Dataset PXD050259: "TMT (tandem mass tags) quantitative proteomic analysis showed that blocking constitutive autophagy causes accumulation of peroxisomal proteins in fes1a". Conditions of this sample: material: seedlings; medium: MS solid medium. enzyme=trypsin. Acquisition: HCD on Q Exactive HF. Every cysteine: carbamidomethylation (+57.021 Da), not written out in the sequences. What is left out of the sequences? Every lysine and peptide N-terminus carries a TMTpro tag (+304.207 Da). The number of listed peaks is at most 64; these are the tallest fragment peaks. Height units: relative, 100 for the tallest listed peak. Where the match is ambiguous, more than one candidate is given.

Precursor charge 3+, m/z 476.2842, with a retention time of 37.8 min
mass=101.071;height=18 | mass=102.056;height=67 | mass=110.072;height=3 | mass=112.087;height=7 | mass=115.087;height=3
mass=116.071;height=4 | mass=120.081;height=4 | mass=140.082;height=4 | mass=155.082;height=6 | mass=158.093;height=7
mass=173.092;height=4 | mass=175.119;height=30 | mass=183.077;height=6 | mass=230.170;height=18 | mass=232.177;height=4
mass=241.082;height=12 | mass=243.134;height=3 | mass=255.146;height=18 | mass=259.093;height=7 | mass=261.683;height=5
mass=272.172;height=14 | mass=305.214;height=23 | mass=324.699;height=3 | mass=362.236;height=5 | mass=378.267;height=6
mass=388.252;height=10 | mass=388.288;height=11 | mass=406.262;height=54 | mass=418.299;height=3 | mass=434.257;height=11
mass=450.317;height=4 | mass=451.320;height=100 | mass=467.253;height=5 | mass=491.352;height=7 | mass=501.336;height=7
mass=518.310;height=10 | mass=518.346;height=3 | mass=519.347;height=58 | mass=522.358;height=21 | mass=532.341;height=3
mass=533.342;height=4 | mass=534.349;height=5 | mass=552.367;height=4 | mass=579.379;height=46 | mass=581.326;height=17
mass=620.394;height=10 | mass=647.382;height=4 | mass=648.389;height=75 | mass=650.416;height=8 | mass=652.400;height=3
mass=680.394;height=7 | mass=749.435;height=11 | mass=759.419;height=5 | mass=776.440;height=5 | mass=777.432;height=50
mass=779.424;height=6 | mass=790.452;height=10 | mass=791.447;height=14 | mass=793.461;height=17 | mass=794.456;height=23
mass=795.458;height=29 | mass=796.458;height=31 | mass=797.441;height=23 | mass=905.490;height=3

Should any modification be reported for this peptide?
No, there is none to report.

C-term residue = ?
Lysine (K).

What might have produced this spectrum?
TLEEAGAK, probability 99%

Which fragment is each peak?
y1 at 451.320; b3 at 648.389; imm E at 102.056; b2 at 519.347; b1 at 406.262; b4 at 777.432; y3 at 579.379; whole tag at 305.214; y2 at 522.358; int. EE-H2O at 241.082; a4 at 749.435; a3 at 620.394; y4 at 650.416; a2 at 491.352; int. EE at 259.093; b2-H2O at 501.336; a1 at 378.267; b4-H2O at 759.419; y2++ at 261.683; b6 at 905.490; int. LE at 243.134

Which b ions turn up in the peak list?
b1, b2, b3, b4 and b6.